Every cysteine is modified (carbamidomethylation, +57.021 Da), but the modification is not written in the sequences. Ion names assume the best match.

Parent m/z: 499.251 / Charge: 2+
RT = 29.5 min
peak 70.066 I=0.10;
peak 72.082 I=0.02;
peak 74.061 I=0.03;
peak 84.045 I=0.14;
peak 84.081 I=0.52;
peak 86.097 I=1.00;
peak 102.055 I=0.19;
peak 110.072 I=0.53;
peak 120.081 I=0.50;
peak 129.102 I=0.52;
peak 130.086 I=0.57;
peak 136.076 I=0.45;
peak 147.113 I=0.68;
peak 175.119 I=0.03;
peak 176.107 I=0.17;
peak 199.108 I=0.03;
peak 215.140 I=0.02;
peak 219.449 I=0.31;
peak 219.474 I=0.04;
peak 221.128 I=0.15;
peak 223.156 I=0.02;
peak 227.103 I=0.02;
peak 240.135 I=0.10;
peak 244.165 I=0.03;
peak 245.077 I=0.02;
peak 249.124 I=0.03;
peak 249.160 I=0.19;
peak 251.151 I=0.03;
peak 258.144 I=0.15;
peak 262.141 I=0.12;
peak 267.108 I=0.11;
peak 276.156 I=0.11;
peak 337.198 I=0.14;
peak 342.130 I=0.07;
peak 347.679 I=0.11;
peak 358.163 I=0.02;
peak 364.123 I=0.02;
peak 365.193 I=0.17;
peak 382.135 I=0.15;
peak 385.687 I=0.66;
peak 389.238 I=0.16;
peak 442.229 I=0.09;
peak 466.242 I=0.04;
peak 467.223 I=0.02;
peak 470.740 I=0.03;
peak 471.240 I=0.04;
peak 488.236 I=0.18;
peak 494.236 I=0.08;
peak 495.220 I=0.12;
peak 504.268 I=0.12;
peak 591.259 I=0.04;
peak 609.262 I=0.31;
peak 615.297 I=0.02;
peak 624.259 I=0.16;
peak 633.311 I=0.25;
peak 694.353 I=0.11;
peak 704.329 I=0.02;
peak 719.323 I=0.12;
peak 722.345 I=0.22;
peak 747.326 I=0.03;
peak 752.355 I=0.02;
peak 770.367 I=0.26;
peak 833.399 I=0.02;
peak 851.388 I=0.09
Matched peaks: {"86.097": "imm L/I", "147.113": "y_1", "385.687": "y_6++", "130.086": "y_1-NH3", "110.072": "imm H", "129.102": "y_1-H2O", "84.081": "imm K-NH3", "609.262": "b_6", "770.367": "y_6", "633.311": "y_5", "722.345": "b_7", "102.055": "imm E", "365.193": "b_4", "389.238": "y_3", "382.135": "internal-HED", "258.144": "y_2-H2O", "337.198": "a_4", "84.045": "imm E-H2O", "495.220": "internal-IHED", "504.268": "y_4", "694.353": "a_7", "267.108": "internal-HE", "276.156": "y_2", "442.229": "y_7++", "851.388": "b_8", "494.236": "b_5", "466.242": "a_5", "470.740": "y_8++", "251.151": "internal-IH", "223.156": "internal-IH-CO", "245.077": "internal-ED", "615.297": "y_5-H2O", "752.355": "y_6-H2O", "364.123": "internal-HED-H2O", "704.329": "b_7-H2O", "358.163": "internal-EDL"}
Candidates:
- GGIHEDLEK, 99%
PTMs: none | Theoretical neutral mass: 996.4876 Da | From protein: Syndecan (Sdc, P49415) | Location: 66-74 | Neutral mass: 996.487 Da | Residues whose order the peaks leave open: none

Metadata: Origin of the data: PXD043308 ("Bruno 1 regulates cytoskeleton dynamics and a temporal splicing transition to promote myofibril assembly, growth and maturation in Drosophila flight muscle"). Sample origin: Drosophila melanogaster. The protein sample was treated with trypsin for digestion. Fragment spectra were generated by HCD and measured on Q Exactive HF.